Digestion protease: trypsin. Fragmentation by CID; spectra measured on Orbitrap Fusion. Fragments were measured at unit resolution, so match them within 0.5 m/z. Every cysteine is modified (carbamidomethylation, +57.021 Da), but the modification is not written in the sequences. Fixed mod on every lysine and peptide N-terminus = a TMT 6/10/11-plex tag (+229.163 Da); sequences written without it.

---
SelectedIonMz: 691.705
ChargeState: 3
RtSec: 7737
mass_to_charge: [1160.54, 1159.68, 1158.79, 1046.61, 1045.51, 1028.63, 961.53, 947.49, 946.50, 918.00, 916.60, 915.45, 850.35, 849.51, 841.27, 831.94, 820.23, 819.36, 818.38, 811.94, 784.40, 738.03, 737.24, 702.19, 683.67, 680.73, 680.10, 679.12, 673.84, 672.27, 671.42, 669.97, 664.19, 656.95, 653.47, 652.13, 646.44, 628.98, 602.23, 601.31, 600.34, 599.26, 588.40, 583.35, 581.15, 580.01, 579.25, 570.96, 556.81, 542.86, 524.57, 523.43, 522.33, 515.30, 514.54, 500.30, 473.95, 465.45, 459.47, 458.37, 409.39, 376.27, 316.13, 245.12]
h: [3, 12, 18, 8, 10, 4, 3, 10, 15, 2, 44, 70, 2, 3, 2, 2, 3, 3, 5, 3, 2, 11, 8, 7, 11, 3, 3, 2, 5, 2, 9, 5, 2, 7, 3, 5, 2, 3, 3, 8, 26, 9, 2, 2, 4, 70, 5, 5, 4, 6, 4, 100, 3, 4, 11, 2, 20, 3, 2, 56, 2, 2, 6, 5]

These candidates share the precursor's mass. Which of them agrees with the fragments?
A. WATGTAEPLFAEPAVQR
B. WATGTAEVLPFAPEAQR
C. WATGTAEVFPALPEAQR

Candidate B, WATGTAEVLPFAPEAQR. Ion matches (b and y): 6 for A, 14 for B and 9 for C.

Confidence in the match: 0.99
Identified fragments:
m/z 600.34: y5
m/z 671.42: y6
m/z 818.38: y7
m/z 915.45: y8
m/z 458.37: y8^2+
m/z 1028.63: y9
m/z 588.40: b3
m/z 946.50: b7
m/z 473.95: b7^2+
m/z 1045.51: b8
m/z 523.43: b8^2+
m/z 1158.79: b9
m/z 580.01: b9^2+
m/z 583.35: y5-NH3
m/z 514.54: b8-H2O^2+ or y9^2+
m/z 601.31: y5 iso1
m/z 672.27: y6 iso1
m/z 916.60: y8 iso1
m/z 947.49: b7 iso1
m/z 1046.61: b8 iso1
m/z 1159.68: b9 iso1